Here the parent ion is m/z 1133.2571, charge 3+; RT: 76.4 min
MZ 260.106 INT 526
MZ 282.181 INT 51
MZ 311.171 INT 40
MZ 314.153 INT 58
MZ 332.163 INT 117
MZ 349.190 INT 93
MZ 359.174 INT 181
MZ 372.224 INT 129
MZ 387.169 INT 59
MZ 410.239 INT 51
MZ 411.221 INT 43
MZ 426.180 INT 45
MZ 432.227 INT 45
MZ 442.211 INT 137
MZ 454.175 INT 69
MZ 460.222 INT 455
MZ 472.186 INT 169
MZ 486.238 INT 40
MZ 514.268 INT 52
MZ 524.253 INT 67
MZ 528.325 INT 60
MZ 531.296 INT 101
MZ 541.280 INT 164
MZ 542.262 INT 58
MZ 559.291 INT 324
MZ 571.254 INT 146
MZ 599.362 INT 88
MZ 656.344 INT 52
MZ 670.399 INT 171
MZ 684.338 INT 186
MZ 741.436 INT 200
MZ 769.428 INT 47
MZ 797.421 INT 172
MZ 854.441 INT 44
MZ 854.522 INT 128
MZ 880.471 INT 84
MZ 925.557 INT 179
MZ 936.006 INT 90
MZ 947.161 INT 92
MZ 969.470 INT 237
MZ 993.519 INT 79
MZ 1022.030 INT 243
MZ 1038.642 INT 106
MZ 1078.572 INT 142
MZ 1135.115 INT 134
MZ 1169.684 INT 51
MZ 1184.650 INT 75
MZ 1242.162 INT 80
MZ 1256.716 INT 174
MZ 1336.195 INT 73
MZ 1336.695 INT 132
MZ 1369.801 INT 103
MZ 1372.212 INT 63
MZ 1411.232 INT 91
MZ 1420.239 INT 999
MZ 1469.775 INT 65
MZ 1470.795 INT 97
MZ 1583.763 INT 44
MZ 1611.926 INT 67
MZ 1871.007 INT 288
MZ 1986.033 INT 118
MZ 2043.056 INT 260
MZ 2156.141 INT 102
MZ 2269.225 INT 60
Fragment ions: 372.224 = y4, 528.325 = y5, 599.362 = y6, 670.399 = y7, 741.436 = y8, 854.522 = y9, 925.557 = y10, 1038.642 = y11, 1169.684 = y12, 1256.716 = y13, 1369.801 = y14, 1611.926 = y16, 1871.007 = y19, 936.006 = y19 2+, 1986.033 = y20, 993.519 = y20 2+, 2043.056 = y21, 1022.030 = y21 2+, 2156.141 = y22, 1078.572 = y22 2+, 2269.225 = y23, 1135.115 = y23 2+, 1184.650 = y24 2+, 1242.162 = y25 2+, 1336.195 = y27 2+, 1420.239 = y29 2+, 1469.775 = y30 2+, 332.163 = b3, 460.222 = b4, 559.291 = b5, 656.344 = b6, 1411.232 = y29-H2O 2+, 314.153 = b3-H2O, 442.211 = b4-H2O, 541.280 = b5-H2O, 542.262 = b5-NH3, 432.227 = a4, 531.296 = a5, 260.106 = internal-MQ, 359.174 = internal-VMQ, 472.186 = internal-PAGMD, 571.254 = internal-PAGMDV, 1336.695 = y27 2+ M+1
Ranking: {"TVMQVPAGMDVLLGN(deam)GSDEIISMLALAAARPGAK": "99%"}
PTMs: deamidation on N15
Chemical formula: C146H249N39O47S3
Intensity explained: 81%
Bonds covered: 24 of 33
Source protein: Histidinol-phosphate aminotransferase (hisC, Q0K688)
Measured neutral mass: 3396.749 Da

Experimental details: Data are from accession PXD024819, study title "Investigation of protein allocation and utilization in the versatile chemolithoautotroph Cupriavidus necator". Biological source: Cupriavidus necator H16. The study asks how the chemolithoautotroph Cupriavidus necator H16 allocates its proteome across growth conditions. Cells were grown in chemostats limited by fructose, formate, succinate or ammonium, with the dilution (growth) rate raised stepwise from 0.05 to 0.25 per hour. Steady-state proteomes were quantified label-free and used to constrain a resource balance analysis model. Experimental condition: strain: H16 (DSM 428); genome: GCA_000009285.2; material: whole cells; setting: chemostat steady state; medium: minimal medium, ammonium limitation (fructose carbon source); dilution rate: 0.25 per hour. Enzyme used for proteolysis: trypsin. How were the spectra acquired? On Q Exactive HF, using HCD.